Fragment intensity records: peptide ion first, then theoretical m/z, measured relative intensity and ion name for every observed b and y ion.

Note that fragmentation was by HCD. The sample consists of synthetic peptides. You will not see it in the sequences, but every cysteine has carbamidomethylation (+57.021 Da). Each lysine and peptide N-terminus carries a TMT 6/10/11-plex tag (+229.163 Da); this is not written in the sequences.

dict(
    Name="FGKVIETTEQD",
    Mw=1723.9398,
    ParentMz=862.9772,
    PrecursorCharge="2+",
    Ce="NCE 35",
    ions={134.045: (7.00, "y1"), 262.103: (23.00, "y2"), 377.239: (21.00, "b1"), 391.146: (5.00, "y3"), 434.260: (6.00, "b2"), 502.339: (54.98, "b5 2+"), 566.860: (100.00, "b6 2+"), 617.384: (68.02, "b7 2+"), 667.908: (47.00, "b8 2+"), 732.429: (73.00, "b9 2+"), 791.518: (23.00, "b3"), 796.458: (32.01, "b10 2+"), 890.586: (20.00, "b4"), 1003.670: (16.00, "b5"), 1132.713: (18.01, "b6"), 1233.761: (7.00, "b7"), 1348.716: (4.00, "y10")}
)

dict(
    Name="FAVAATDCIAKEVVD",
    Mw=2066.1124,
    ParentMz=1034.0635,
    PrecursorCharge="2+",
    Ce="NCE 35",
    ions={377.239: (49.00, "b1"), 448.276: (66.02, "b2"), 547.344: (66.02, "b3"), 618.381: (41.99, "b4"), 689.418: (24.00, "b5"), 790.466: (12.00, "b6"), 803.955: (45.00, "b11 2+"), 818.482: (23.00, "y5"), 868.476: (100.00, "b12 2+"), 889.519: (18.01, "y6"), 905.493: (37.01, "b7"), 918.010: (75.00, "b13 2+"), 967.545: (24.00, "b14 2+"), 1065.524: (14.00, "b8"), 1162.634: (18.99, "y8"), 1249.645: (8.00, "b10"), 1378.708: (8.00, "y10"), 1449.746: (18.01, "y11"), 1520.783: (14.00, "y12")}
)

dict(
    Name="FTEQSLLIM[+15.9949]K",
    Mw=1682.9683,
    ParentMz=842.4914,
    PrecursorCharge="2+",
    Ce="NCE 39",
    ions={376.276: (97.31, "y1"), 377.239: (100.00, "b1"), 478.286: (43.99, "b2"), 523.311: (14.66, "y2"), 607.329: (58.64, "b3"), 636.395: (8.00, "y3"), 735.387: (46.66, "b4"), 749.479: (5.33, "y4"), 822.419: (66.65, "b5"), 935.504: (64.01, "b6"), 949.595: (2.67, "y6"), 1048.588: (62.65, "b7"), 1077.654: (1.33, "y7"), 1161.672: (25.34, "b8"), 1308.707: (1.33, "b9")}
)

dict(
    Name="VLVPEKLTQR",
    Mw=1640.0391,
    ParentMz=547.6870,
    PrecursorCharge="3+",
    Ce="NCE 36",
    ions={175.119: (100.00, "y1"), 303.178: (7.69, "y2"), 329.239: (76.90, "b1"), 404.225: (7.69, "y3"), 437.787: (38.45, "y5 2+"), 442.323: (84.62, "b2"), 517.309: (7.69, "y4"), 541.391: (92.29, "b3"), 550.835: (84.62, "y7 2+"), 562.876: (69.24, "b6 2+"), 600.369: (30.76, "y8 2+"), 619.418: (46.14, "b7 2+"), 656.911: (61.52, "y9 2+"), 669.942: (30.76, "b8 2+"), 733.971: (46.14, "b9 2+"), 767.486: (15.38, "b5"), 1100.662: (53.86, "y7")}
)

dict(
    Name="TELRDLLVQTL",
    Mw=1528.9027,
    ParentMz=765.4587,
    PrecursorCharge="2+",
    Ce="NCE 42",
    ions={132.102: (23.00, "y1"), 233.150: (24.00, "y2"), 331.218: (16.00, "b1"), 361.208: (3.00, "y3"), 422.740: (100.00, "b5 2+"), 460.260: (37.01, "b2"), 479.290: (32.01, "y8 2+"), 535.824: (56.98, "b7 2+"), 573.345: (18.99, "b3"), 585.358: (31.01, "b8 2+"), 649.388: (38.99, "b9 2+"), 699.911: (4.00, "b10 2+"), 729.446: (5.00, "b4"), 844.473: (16.00, "b5"), 957.573: (16.00, "y8"), 1070.657: (30.00, "y9"), 1169.709: (10.00, "b8"), 1199.699: (6.00, "y10"), 1297.768: (3.00, "b9")}
)

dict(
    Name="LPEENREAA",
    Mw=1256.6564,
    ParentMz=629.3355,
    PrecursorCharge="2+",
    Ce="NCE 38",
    ions={161.092: (6.00, "y2"), 343.254: (100.00, "b1"), 440.307: (2.00, "b2"), 446.236: (4.00, "y4"), 458.212: (4.00, "y8 2+"), 484.772: (13.00, "b6 2+"), 549.293: (8.00, "b7 2+"), 560.279: (25.00, "y5"), 569.350: (17.00, "b3"), 584.812: (4.00, "b8 2+"), 689.321: (9.00, "y6"), 698.392: (15.00, "b4"), 812.435: (4.00, "b5"), 818.364: (3.00, "y7"), 915.417: (60.99, "y8")}
)

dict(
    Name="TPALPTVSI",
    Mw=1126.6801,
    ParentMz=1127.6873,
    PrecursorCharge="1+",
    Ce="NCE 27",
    ions={331.218: (20.00, "b1"), 499.308: (18.01, "b3"), 516.303: (18.99, "y5"), 612.392: (100.00, "b4"), 629.387: (4.00, "y6"), 709.445: (2.00, "b5"), 797.477: (26.00, "y8"), 810.492: (11.00, "b6"), 909.561: (31.01, "b7"), 996.593: (9.00, "b8")}
)

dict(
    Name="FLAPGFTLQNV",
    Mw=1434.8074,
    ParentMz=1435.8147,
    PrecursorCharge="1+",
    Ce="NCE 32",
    ions={232.129: (1.00, "y2"), 360.188: (4.00, "y3"), 377.239: (38.99, "b1"), 490.323: (66.02, "b2"), 561.360: (100.00, "b3"), 658.413: (3.00, "b4"), 715.434: (8.00, "b5"), 862.502: (11.00, "b6"), 875.462: (16.00, "y8"), 963.550: (9.00, "b7"), 1076.634: (4.00, "b8"), 1204.693: (2.00, "b9")}
)

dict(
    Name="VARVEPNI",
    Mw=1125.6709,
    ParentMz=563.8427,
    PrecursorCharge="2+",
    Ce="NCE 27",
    ions={132.102: (1.00, "y1"), 246.145: (3.00, "y2"), 328.226: (2.00, "b4 2+"), 329.239: (7.00, "b1"), 343.198: (38.99, "y3"), 392.748: (100.00, "b5 2+"), 441.274: (5.00, "b6 2+"), 472.240: (2.00, "y4"), 498.295: (30.00, "b7 2+"), 655.445: (1.00, "b4"), 784.488: (6.00, "b5"), 798.447: (5.00, "y7")}
)

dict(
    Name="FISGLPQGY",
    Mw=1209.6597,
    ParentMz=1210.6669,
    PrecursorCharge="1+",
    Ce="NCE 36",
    ions={182.081: (2.00, "y1"), 367.161: (2.00, "y3"), 377.239: (54.00, "b1"), 464.214: (9.00, "y4"), 490.323: (29.00, "b2"), 577.355: (37.99, "b3"), 634.376: (100.00, "b4"), 747.460: (26.00, "b5"), 972.572: (2.00, "b7")}
)

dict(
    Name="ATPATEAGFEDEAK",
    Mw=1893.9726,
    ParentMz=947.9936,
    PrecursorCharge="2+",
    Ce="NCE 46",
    ions={301.207: (100.00, "b1"), 376.276: (28.00, "y1"), 402.255: (47.00, "b2"), 447.313: (21.00, "y2"), 499.308: (2.00, "b3"), 570.345: (14.00, "b4"), 576.355: (15.00, "y3"), 671.393: (7.00, "b5"), 691.382: (5.00, "y4"), 800.435: (8.00, "b6"), 820.425: (3.00, "y5"), 871.472: (2.00, "b7"), 928.494: (3.00, "b8"), 967.493: (1.00, "y6"), 1024.515: (3.00, "y7"), 1075.562: (1.00, "b9"), 1095.552: (1.00, "y8")}
)

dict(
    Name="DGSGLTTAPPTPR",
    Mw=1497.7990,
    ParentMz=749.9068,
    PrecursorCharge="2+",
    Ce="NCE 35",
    ions={175.119: (28.00, "y1"), 272.172: (52.00, "y2"), 345.197: (85.01, "b1"), 373.219: (3.00, "y3"), 402.219: (18.99, "b2"), 470.272: (11.00, "y4"), 489.251: (26.00, "b3"), 546.272: (37.99, "b4"), 567.325: (100.00, "y5"), 638.362: (26.00, "y6"), 659.356: (40.99, "b5"), 739.410: (20.00, "y7"), 760.404: (36.01, "b6"), 840.457: (21.00, "y8"), 861.452: (52.00, "b7"), 932.489: (93.99, "b8"), 953.541: (6.00, "y9"), 1010.563: (15.00, "y10"), 1029.541: (4.00, "b9"), 1097.595: (8.00, "y11"), 1154.616: (52.98, "y12"), 1227.642: (7.00, "b11"), 1324.695: (7.00, "b12")}
)

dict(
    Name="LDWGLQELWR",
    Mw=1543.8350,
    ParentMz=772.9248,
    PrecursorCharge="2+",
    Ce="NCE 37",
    ions={175.119: (60.01, "y1"), 343.254: (29.00, "b1"), 361.198: (9.00, "y2"), 458.281: (98.00, "b2"), 603.325: (7.00, "y4"), 644.361: (14.00, "b3"), 701.382: (36.01, "b4"), 731.383: (8.00, "y5"), 814.466: (33.01, "b5"), 844.468: (5.00, "y6"), 901.489: (25.00, "y7"), 942.525: (27.00, "b6"), 1071.567: (52.00, "b7"), 1087.568: (100.00, "y8"), 1184.651: (29.00, "b8"), 1202.595: (36.01, "y9"), 1370.731: (8.00, "b9")}
)

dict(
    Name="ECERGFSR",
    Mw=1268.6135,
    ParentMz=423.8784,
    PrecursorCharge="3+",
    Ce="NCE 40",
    ions={175.119: (100.00, "y1"), 262.151: (36.01, "y2"), 311.675: (20.00, "y5 2+"), 359.213: (56.01, "b1"), 376.196: (4.00, "y6 2+"), 402.697: (15.00, "b4 2+"), 409.219: (20.00, "y3"), 431.208: (21.00, "b5 2+"), 456.211: (27.00, "y7 2+"), 466.241: (89.99, "y4"), 504.742: (5.00, "b6 2+"), 519.243: (39.99, "b2"), 648.286: (18.01, "b3")}
)